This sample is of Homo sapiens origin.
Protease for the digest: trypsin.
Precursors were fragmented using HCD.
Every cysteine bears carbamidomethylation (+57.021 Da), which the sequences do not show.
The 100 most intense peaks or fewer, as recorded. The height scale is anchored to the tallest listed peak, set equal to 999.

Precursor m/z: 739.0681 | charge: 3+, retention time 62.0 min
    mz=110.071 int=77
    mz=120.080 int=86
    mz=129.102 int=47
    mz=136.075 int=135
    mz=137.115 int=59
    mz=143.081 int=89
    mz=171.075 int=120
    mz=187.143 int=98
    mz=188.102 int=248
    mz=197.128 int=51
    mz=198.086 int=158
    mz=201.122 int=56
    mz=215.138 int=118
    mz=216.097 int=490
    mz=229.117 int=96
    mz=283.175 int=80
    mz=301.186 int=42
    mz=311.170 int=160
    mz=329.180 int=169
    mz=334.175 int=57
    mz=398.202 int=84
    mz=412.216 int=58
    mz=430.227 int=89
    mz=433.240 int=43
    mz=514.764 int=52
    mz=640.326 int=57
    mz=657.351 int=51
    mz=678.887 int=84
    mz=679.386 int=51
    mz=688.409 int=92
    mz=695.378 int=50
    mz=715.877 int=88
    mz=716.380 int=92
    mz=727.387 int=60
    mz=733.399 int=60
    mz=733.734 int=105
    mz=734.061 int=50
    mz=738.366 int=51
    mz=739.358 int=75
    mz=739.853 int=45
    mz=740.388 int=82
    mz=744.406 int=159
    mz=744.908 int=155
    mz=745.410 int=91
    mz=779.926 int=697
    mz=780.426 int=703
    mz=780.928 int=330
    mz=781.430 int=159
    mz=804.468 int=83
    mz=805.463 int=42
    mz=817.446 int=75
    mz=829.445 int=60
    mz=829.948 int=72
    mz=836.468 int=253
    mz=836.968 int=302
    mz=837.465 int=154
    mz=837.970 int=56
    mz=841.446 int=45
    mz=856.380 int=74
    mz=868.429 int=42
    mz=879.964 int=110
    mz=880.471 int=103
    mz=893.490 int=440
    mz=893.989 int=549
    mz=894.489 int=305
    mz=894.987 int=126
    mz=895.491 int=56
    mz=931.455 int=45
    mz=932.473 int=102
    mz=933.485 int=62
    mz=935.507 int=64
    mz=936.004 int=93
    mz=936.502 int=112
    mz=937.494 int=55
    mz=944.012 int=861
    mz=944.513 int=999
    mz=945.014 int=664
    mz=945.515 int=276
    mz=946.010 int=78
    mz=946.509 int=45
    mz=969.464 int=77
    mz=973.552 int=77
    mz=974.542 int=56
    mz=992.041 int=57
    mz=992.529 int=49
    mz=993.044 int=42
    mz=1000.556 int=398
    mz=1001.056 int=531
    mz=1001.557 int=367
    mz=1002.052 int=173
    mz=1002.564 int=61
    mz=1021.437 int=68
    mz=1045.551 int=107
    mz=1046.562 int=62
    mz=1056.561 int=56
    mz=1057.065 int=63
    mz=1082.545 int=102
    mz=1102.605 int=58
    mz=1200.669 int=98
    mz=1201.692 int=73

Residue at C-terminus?
Lysine, K.

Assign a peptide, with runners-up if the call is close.
NTLTNIAMRPGLEGYALPRK
Confidence: very high

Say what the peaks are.
804.468: y7, 1200.669: y11, 678.887: y12^2, 744.406: y13^2, 779.926: y14^2, 836.468: y15^2, 893.490: y16^2, 944.012: y17^2, 1000.556: y18^2, 216.097: b2, 329.180: b3, 430.227: b4, 657.351: b6, 129.102: y1-18, 935.507: y17-17^2, 992.041: y18-17^2, 198.086: b2-18, 311.170: b3-18, 412.216: b4-18, 640.326: b6-17, 188.102: a2, 301.186: a3, 733.399: prec-17^3, 187.143: internal-TL-28, 197.128: internal-TL-18, 215.138: internal-TL, 136.075: imm. Y, 679.386: y12^2 iso1, 733.734: prec-17^3 iso1, 744.908: y13^2 iso1, 745.410: y13^2 iso2, 780.426: y14^2 iso1, 780.928: y14^2 iso2, 781.430: y14^2 iso3, 836.968: y15^2 iso1, 837.465: y15^2 iso2, 837.970: y15^2 iso3, 893.989: y16^2 iso1, 894.489: y16^2 iso2, 894.987: y16^2 iso3, 936.004: y17-17^2 iso1, 936.502: y17-17^2 iso2, 944.513: y17^2 iso1, 945.014: y17^2 iso2, 945.515: y17^2 iso3, 1001.056: y18^2 iso1, 1001.557: y18^2 iso2, 1002.052: y18^2 iso3

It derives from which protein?
DNA replication licensing factor MCM5 (MCM5, P33992), residues 177 to 196.